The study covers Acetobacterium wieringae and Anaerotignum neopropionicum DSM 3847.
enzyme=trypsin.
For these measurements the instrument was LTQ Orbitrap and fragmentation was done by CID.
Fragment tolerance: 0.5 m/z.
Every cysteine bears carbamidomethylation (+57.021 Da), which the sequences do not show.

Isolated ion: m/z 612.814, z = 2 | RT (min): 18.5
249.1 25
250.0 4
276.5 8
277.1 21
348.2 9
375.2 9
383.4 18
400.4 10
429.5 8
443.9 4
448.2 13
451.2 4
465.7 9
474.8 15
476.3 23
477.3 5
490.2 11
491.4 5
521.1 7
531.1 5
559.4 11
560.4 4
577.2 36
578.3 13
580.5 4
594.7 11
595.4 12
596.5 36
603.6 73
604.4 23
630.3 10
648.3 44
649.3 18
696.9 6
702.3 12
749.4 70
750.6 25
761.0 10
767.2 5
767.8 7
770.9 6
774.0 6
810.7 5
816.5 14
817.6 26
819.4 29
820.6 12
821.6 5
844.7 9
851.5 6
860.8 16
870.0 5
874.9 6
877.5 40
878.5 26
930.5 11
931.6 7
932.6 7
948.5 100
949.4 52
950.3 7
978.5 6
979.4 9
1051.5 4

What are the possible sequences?
YLAGATASDVTR - 0.99

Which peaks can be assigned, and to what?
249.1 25 a2
250.0 4 ?
276.5 8 ?
277.1 21 b2
348.2 9 b3
375.2 9 y3
383.4 18 ?
400.4 10 ?
429.5 8 ?
443.9 4 ?
448.2 13 a5
451.2 4 ?
465.7 9 ?
474.8 15 y10++
476.3 23 b5
477.3 5 b5 M+1
490.2 11 y4
491.4 5 ?
521.1 7 ?
531.1 5 ?
559.4 11 ?
560.4 4 ?
577.2 36 y5 or b6
578.3 13 ?
580.5 4 ?
594.7 11 ?
595.4 12 ?
596.5 36 ?
603.6 73 p-H2O++
604.4 23 ?
630.3 10 b7-H2O or y6-H2O
648.3 44 y6
649.3 18 y6 M+1
696.9 6 ?
702.3 12 ?
749.4 70 y7
750.6 25 ?
761.0 10 ?
767.2 5 ?
767.8 7 ?
770.9 6 ?
774.0 6 ?
810.7 5 ?
816.5 14 ?
817.6 26 ?
819.4 29 ?
820.6 12 ?
821.6 5 ?
844.7 9 ?
851.5 6 ?
860.8 16 ?
870.0 5 ?
874.9 6 ?
877.5 40 y9
878.5 26 y9 M+1
930.5 11 y10-H2O
931.6 7 y10-H2O M+1
932.6 7 ?
948.5 100 y10
949.4 52 ?
950.3 7 ?
978.5 6 ?
979.4 9 ?
1051.5 4 ?